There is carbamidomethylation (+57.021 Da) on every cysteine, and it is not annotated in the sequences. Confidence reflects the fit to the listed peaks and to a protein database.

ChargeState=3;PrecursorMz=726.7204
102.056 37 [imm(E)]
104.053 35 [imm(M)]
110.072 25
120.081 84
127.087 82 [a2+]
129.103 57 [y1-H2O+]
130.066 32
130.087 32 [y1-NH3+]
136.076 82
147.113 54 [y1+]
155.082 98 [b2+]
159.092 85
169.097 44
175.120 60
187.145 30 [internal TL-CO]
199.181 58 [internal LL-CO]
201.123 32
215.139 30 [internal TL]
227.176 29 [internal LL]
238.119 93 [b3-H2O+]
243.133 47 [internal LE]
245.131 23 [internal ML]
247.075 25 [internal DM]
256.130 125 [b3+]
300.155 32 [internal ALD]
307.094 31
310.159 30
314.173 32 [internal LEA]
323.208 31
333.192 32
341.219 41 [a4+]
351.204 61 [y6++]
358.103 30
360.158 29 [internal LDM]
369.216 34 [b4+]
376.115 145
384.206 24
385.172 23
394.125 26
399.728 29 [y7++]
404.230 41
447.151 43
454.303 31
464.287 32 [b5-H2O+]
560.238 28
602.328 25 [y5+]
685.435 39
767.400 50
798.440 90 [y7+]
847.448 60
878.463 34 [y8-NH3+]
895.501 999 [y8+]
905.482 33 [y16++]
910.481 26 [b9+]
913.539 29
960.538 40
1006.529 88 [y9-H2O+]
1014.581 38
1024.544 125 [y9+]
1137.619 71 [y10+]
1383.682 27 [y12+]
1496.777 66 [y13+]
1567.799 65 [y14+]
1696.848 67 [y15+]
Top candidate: GPTLLEALDMLEPPVRPSDK 99%
Precursor mass error: -0.4 ppm
Matched intensity: 70%
Neutral mass: 2177.139 Da
Stretches of unproven order: G1-P2, R16-D19

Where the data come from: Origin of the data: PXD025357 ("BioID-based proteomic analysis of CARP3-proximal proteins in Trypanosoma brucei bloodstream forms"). Sample organism: Trypanosoma brucei. Sample conditions: material: cells; time: bloodstream form. Digestion of the proteins employed trypsin. Analysis was carried out on Q Exactive. These are deconvoluted peaks, so an ion of higher charge, the precursor included, can appear at its 1+ m/z.